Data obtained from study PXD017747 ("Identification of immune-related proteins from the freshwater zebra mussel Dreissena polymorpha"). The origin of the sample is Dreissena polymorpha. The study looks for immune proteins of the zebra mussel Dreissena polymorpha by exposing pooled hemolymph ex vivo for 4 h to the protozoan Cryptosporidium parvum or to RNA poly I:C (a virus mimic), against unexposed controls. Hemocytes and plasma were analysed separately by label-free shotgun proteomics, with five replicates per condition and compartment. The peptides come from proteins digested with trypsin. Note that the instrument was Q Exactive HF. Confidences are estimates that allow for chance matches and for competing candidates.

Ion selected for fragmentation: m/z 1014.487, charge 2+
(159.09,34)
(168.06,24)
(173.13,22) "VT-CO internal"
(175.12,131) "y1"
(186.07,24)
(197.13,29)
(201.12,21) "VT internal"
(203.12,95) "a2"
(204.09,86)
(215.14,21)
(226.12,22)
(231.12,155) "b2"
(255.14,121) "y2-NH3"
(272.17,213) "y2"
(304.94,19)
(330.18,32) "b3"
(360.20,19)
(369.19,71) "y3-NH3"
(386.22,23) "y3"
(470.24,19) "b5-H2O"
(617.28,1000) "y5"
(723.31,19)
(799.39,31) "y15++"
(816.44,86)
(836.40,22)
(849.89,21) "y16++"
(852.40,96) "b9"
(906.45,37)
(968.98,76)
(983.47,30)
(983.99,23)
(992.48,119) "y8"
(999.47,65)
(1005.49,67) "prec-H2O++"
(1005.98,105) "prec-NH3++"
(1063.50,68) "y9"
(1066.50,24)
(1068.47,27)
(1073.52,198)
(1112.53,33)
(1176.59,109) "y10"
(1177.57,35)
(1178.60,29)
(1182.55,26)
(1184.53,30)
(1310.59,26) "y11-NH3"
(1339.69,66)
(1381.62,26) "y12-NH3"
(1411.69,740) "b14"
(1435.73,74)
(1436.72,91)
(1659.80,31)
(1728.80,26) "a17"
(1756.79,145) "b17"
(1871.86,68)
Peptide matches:
  MVVTGAAAEIALFDAC[Carbamidomethyl]NPR with a sodium ion in place of a proton (+21.982 Da) (unlocalised): 90%
From protein: Platelet-derived growth factor (PDGF) family profile domain-containing protein (DPMN_116218, A0A9D4QTC7) | Taxon: Dreissena polymorpha | Precursor neutral mass: 2026.959 Da